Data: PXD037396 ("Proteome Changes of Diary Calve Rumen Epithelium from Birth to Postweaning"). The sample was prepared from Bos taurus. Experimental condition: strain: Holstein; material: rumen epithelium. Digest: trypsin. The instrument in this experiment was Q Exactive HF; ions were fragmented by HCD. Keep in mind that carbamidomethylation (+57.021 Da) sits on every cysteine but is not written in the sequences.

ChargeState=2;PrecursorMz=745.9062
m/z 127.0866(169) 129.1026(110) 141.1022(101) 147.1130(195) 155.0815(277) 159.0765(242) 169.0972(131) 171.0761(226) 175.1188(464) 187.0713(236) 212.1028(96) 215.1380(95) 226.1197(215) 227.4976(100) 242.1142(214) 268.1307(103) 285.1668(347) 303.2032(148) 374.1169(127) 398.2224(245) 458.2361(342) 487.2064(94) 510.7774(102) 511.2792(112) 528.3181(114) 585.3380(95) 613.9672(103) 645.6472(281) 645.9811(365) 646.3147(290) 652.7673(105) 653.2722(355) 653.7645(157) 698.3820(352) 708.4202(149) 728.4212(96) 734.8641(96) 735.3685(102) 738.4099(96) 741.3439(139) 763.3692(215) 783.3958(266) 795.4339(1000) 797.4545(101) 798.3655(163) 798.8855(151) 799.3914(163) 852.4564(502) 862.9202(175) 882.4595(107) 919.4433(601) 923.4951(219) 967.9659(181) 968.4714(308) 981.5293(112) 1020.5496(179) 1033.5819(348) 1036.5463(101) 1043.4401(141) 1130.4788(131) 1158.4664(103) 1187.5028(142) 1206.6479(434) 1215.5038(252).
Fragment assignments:
175.1188  y1
458.2361  y4
783.3958  y7
882.4595  y8
981.5293  y9
1206.6479  y11
285.1668  b3
708.4202  b7
1033.5819  b10
Proposed peptides:
1) AGRPQVVPVEGPER: very likely
Modified residues: none
Formula: C64H107N21O20
Calculated mass: 1489.8001 Da
Precursor mass error: -1.5 ppm
Share of listed intensity explained: 19%
Neutral mass: 1489.798 Da
Residues the ladder does not order: A1-R3, P4-Q5, P8-E10, G11-E13